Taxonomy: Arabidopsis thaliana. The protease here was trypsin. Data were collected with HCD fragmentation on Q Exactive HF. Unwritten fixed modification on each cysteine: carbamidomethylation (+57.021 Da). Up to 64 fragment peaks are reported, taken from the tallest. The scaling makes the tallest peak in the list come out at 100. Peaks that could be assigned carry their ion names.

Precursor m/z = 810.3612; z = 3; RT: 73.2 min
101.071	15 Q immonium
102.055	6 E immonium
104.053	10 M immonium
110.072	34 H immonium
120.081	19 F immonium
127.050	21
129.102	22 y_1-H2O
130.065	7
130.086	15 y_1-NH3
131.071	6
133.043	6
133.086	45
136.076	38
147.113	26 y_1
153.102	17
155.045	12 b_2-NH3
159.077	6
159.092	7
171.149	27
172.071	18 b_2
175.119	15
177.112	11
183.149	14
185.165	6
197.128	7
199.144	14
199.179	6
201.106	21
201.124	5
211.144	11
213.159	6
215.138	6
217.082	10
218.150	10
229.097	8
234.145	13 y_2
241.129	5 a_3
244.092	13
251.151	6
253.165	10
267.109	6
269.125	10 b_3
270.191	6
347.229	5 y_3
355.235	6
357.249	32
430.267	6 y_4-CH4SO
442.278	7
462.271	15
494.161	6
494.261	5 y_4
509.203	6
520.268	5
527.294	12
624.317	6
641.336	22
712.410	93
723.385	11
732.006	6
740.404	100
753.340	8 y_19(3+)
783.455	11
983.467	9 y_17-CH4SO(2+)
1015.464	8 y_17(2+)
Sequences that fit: {"GNPMSEQGVHEFQTEIEM[Oxidation]LSK and a sodium ion in place of a proton (+21.982 Da), position not fixed by the fragments": 0.40}